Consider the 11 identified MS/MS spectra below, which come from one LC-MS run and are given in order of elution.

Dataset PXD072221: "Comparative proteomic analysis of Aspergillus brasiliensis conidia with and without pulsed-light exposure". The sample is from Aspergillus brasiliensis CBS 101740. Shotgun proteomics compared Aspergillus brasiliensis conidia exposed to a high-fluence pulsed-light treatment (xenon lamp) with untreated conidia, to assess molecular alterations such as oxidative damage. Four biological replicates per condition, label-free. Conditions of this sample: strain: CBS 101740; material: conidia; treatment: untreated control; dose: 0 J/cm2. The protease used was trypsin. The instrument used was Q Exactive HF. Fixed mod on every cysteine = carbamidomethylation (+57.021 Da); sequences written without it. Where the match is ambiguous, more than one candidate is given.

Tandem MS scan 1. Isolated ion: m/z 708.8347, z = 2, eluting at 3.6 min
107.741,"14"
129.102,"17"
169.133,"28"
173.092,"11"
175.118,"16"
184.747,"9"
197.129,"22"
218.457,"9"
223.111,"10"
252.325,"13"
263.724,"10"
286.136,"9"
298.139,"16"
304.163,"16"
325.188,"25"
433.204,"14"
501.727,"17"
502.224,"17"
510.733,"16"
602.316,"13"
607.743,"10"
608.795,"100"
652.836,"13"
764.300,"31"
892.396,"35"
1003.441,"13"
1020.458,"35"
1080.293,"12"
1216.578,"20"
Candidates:
- AEPVQKSEDEER | 99%
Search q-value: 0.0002; Protein match: Eisosome protein 1 (ASPBRDRAFT_45014, A0A1L9UGF9)
Fragment ions: {"608.795": "y(10)++", "1020.458": "y(8)+", "892.396": "y(7)+", "764.300": "y(6)+", "169.133": "internal PV-CO", "325.188": "internal PVQ", "197.129": "internal PV", "1216.578": "y(10)+", "502.224": "y(8)-NH3++", "501.727": "y(8)-H2O++", "175.118": "y(1)+", "510.733": "y(8)++", "304.163": "y(2)+", "298.139": "b(3)+", "433.204": "y(3)+", "1003.441": "y(8)-NH3+", "173.092": "a(2)+"}

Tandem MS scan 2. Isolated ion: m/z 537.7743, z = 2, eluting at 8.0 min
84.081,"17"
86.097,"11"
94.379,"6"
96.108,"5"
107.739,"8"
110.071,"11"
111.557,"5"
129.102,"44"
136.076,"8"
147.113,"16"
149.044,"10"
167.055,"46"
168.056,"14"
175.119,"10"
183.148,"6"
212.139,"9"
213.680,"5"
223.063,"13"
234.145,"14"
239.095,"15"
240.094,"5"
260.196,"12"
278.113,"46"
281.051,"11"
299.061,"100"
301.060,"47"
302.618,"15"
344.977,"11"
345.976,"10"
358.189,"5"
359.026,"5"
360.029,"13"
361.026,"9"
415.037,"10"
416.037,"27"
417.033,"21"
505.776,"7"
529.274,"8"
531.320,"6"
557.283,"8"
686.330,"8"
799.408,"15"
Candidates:
- M(+15.99)KLEWHSK | 90%
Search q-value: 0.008; Protein match: Pyruvate kinase (ASPBRDRAFT_29814, A0A1L9UMT3)
Fragment ions: {"129.102": "y(1)-H2O+", "84.081": "immonium K-NH3", "147.113": "y(1)+", "799.408": "y(6)+", "234.145": "y(2)+", "110.071": "immonium H", "86.097": "immonium L/I", "212.139": "b(2)-CH4SO+", "686.330": "y(5)+", "557.283": "y(4)+", "505.776": "parent-CH4SO++"}

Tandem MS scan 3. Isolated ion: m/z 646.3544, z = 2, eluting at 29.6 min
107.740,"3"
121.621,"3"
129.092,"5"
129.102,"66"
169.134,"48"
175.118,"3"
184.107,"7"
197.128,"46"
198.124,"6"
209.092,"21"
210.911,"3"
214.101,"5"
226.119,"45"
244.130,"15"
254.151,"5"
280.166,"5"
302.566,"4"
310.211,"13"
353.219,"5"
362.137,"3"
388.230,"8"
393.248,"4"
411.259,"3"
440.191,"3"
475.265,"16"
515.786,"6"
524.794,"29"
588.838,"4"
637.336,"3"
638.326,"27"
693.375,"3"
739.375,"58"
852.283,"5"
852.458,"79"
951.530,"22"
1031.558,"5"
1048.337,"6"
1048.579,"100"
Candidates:
- DKPVLTYSGVGR | 99%
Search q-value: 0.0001; Protein match: Cholesterol oxidase (ASPBRDRAFT_204420, A0A1L9URA2)
Fragment ions: {"1048.579": "y(10)+", "852.458": "y(8)+", "739.375": "y(7)+", "169.134": "internal PV-CO", "197.128": "internal PV", "226.119": "b(2)-H2O+", "524.794": "y(10)++", "638.326": "y(6)+", "951.530": "y(9)+", "475.265": "y(5)+", "244.130": "b(2)+", "310.211": "internal PVL", "388.230": "y(4)+", "515.786": "y(10)-H2O++", "1031.558": "y(10)-NH3+", "588.838": "y(11)++", "411.259": "internal PVLT", "175.118": "y(1)+"}

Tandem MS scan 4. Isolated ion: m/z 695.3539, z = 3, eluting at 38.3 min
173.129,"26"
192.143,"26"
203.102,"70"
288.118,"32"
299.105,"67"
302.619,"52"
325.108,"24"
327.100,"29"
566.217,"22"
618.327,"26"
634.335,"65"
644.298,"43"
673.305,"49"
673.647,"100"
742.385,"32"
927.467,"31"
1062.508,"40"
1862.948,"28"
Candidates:
- TEGLSITDPALDKVSEHGSK | 90%
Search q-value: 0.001; Protein match: RuvB-like helicase (ASPBRDRAFT_30720, A0A1L9UH03)
Fragment ions: {"203.102": "a(2)+", "634.335": "y(12)++", "644.298": "y(6)+", "288.118": "b(3)+"}

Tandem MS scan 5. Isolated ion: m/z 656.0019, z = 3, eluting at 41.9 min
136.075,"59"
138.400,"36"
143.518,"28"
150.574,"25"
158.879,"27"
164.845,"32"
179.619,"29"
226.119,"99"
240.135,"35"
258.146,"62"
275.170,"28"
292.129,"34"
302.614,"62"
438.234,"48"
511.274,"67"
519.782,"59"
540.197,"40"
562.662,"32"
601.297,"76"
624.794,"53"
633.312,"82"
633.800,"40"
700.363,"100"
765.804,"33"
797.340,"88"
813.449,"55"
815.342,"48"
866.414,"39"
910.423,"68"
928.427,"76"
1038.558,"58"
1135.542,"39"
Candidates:
- ENGQEKEIPQIVYYQK | 90%
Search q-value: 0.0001; Protein match: T6SS Phospholipase effector Tle1-like catalytic domain-containing protein (ASPBRDRAFT_167625, A0A1L9V2E8)
Fragment ions: {"700.363": "y(5)+", "226.119": "internal PQ", "797.340": "b(7)-H2O+", "601.297": "y(4)+", "928.427": "b(8)+", "910.423": "b(8)-H2O+", "511.274": "y(8)-NH3++", "258.146": "y(2)-NH3+", "136.075": "immonium Y", "519.782": "y(8)++", "1038.558": "y(8)+", "813.449": "y(6)+", "815.342": "b(7)+", "438.234": "y(3)+", "540.197": "b(5)-H2O+", "1135.542": "b(10)-H2O+", "292.129": "internal YQ", "275.170": "y(2)+"}

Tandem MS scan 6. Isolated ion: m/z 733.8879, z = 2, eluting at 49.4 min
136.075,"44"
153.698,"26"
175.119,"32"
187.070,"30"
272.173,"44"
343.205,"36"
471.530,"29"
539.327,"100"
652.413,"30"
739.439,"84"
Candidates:
- ADAQDNISIPVPAR | 90%
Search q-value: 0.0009; Protein match: Ubiquitin carboxyl-terminal hydrolase (ASPBRDRAFT_191639, A0A1L9UV15)
Fragment ions: {"539.327": "y(5)+", "739.439": "y(7)+", "343.205": "y(3)+", "175.119": "y(1)+", "652.413": "y(6)+", "187.070": "b(2)+"}

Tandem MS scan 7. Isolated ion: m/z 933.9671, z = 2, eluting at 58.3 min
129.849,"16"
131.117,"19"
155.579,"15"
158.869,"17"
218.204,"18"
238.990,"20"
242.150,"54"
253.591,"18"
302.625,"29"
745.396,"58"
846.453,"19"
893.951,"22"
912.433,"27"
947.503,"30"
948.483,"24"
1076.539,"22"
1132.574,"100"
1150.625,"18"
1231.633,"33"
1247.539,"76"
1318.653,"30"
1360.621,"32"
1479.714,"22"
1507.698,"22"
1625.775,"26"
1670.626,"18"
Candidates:
- LQFCSVGQTTPTLQMR | 90%
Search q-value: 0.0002; Protein match: Carrier domain-containing protein (ASPBRDRAFT_131188, A0A1L9UCM5)
Fragment ions: {"1132.574": "y(10)+", "745.396": "y(6)+", "242.150": "b(2)+", "1231.633": "y(11)+", "1318.653": "y(12)+", "947.503": "y(8)+", "1625.775": "y(14)+", "846.453": "y(7)+"}

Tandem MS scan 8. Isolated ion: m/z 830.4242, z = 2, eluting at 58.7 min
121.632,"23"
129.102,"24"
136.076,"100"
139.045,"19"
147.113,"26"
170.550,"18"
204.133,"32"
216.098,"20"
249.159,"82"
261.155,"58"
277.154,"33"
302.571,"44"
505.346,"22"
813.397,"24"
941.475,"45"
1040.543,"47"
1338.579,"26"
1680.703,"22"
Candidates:
- YLNTQVQEFYIGGK | 90%
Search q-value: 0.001; Protein match: Sulfate adenylyltransferase (MET3, A0A1L9V2V9)
Fragment ions: {"136.076": "immonium Y", "249.159": "a(2)+", "261.155": "y(3)+", "1040.543": "y(9)+", "941.475": "y(8)+", "277.154": "b(2)+", "204.133": "y(2)+", "147.113": "y(1)+", "129.102": "y(1)-H2O+", "216.098": "internal NT"}

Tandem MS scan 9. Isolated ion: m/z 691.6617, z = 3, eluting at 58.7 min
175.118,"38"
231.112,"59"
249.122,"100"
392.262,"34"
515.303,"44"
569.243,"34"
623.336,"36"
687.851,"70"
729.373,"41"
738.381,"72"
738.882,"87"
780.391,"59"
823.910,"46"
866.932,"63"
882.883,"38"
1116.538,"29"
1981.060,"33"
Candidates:
- EFSSM(+15.99)TESEVRNWVSIR | 90%
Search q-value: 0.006; Protein match: Nephrocystin 3-like N-terminal domain-containing protein (ASPBRDRAFT_211648, A0A1L9U3L0)
Fragment ions: {"249.122": "a(2)+", "738.882": "y(12)++ M+1", "738.381": "y(12)++", "687.851": "y(11)++", "515.303": "y(8)++", "729.373": "y(12)-H2O++", "175.118": "y(1)+", "623.336": "y(10)++"}

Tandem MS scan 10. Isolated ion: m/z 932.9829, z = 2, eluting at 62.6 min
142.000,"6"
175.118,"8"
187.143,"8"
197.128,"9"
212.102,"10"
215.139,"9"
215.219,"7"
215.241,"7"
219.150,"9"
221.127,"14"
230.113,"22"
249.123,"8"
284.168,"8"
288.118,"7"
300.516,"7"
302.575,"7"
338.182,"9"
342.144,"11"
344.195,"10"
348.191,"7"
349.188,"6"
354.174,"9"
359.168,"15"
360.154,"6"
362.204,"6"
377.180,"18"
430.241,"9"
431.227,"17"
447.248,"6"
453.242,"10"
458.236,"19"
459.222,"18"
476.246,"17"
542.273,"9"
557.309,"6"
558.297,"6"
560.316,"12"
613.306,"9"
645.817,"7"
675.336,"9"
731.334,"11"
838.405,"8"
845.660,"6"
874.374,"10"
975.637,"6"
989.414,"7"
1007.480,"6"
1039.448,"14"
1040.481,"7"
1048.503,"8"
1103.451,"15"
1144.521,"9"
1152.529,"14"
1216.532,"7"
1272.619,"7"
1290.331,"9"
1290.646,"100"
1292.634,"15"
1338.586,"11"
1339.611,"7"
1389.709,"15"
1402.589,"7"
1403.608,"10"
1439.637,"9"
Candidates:
- QTFVVPQQVYDLYHK | 99%
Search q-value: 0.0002; Protein match: Transketolase (ASPBRDRAFT_194499, A0A1L9UPI5)
Fragment ions: {"1290.646": "y(10)+", "230.113": "b(2)+", "458.236": "b(4)-H2O+", "377.180": "b(3)+", "459.222": "b(4)-NH3+", "476.246": "b(4)+", "1389.709": "y(11)+", "359.168": "b(3)-H2O+", "221.127": "internal TF-CO", "560.316": "y(4)+", "731.334": "internal PQQVYD", "212.102": "b(2)-H2O+", "453.242": "internal VPQQ", "354.174": "internal PQQ", "197.128": "internal VP", "675.336": "y(5)+", "284.168": "y(2)+", "838.405": "y(6)+", "249.123": "internal TF", "1048.503": "y(8)-NH3+", "1272.619": "y(10)-H2O+", "645.817": "y(10)++", "348.191": "internal TFV", "557.309": "b(5)-H2O+", "360.154": "b(3)-NH3+", "349.188": "a(3)+", "558.297": "b(5)-NH3+"}

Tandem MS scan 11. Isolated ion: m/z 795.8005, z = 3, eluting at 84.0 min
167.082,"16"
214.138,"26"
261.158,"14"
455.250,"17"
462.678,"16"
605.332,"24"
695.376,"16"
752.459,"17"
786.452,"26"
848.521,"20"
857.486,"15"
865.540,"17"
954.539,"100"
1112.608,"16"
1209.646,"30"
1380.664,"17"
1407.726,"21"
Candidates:
- ALLLQNVLIPTPSAPAELVAQAR | 90%
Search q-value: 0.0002; Protein match: PCI domain-containing protein (ASPBRDRAFT_43474, A0A1L9UKM1)
Fragment ions: {"954.539": "y(9)+", "1209.646": "y(12)+", "786.452": "y(7)+", "605.332": "y(12)++", "848.521": "b(8)-NH3+", "752.459": "b(7)+", "865.540": "b(8)+", "695.376": "y(14)-H2O++", "1112.608": "y(11)+", "857.486": "y(8)+"}